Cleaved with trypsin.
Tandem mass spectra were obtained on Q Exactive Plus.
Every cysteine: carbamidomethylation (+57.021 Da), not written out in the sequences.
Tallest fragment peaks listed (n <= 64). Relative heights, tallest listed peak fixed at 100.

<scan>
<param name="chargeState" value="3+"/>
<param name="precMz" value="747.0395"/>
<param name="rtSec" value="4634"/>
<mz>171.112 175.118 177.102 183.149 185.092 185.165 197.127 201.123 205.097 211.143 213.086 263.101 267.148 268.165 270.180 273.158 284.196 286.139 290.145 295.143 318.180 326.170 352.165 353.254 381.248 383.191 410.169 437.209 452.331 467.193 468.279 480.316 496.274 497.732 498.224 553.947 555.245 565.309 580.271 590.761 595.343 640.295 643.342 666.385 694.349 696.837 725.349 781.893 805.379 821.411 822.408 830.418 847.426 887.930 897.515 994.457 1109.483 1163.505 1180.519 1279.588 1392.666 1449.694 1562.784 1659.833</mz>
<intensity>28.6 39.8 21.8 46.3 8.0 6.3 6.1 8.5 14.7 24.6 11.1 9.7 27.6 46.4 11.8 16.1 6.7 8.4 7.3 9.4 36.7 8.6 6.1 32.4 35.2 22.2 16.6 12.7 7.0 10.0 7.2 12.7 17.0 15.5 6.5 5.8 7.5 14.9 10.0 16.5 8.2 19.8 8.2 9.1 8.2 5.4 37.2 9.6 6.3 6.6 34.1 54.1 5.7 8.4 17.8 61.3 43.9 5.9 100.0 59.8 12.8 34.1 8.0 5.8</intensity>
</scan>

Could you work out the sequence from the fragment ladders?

Precursor neutral mass is 2238.097 Da (m/z 747.0395, charge state 3+).

y series, C-terminal residue first, counted from water plus a proton (19.018):
y1 175.118: +156.100 = R
y2 290.145: +115.027 = D
y3 437.209: +147.064 = F
y4 565.309: +128.100 = K
y5 694.349: +129.040 = E
y6 822.408: +128.059 = Q
y8 994.457: +172.049 = a gap (could be D + G, in either order)
y9 1109.483: +115.026 = D
y10 1180.519: +71.036 = A
y11 1279.588: +99.069 = V
y12 1392.666: +113.078 = L/I
y13 1449.694: +57.028 = G
y14 1562.784: +113.090 = L/I
y15 1659.833: +97.049 = P
Delta mass, final y ion to intact peptide (MH+): 579.27 = residues not identified by this step

Reading the b ions from the N-terminus, with a proton (1.007) as the start:
b2 171.112: +170.105 = a gap (could be A + V, or G + L/I, in either order)
b3 318.180: +147.068 = F
b5 580.271: +262.091 = a gap (could be D + F, or M + M, in either order)
b(n) 847.426: +267.155 = residues not identified by this step

The steps fix <170.105>F<262.091>PLGLVAD<172.049>QEKFDR, where a mass stands for residues that they leave open. Leu and Ile weigh the same, so both are written L.

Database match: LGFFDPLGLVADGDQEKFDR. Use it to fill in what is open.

Gap 170.105 -> LG (170.106)
Gap 262.091 -> FD (262.095)
Gap 172.049 -> GD (172.048)
Calculated mass 2238.096 Da; observed 2238.097 Da.

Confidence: confident, 99%
Matched peaks: {"y1": 175.118, "y2": 290.145, "y3": 437.209, "y4": 565.309, "y5": 694.349, "y6": 822.408, "y8": 994.457, "y8++": 497.732, "y9": 1109.483, "y9++": 555.245, "y10": 1180.519, "y10++": 590.761, "y11": 1279.588, "y11++": 640.295, "y12": 1392.666, "y12++": 696.837, "y13": 1449.694, "y13++": 725.349, "y14": 1562.784, "y14++": 781.893, "y15": 1659.833, "y15++": 830.418, "y16++": 887.930, "b2": 171.112, "b3": 318.180, "b5": 580.271, "b8": 847.426, "y6-NH3": 805.379, "y15-H2O++": 821.411, "int GF-CO": 177.102, "int PL-CO": 183.149, "int DP-CO": 185.092, "int GF": 205.097, "int PL": 211.143, "int DP": 213.086, "int FD": 263.101, "int FF-CO": 267.148, "int PLG": 268.165, "int GLV": 270.180, "int LGL": 284.196, "int VAD": 286.139, "int FF": 295.143, "int DPL": 326.170, "int GFF": 352.165, "int PLGL": 381.248, "int DPLG": 383.191, "int FFD": 410.169, "int GFFD": 467.193, "int PLGLV": 480.316}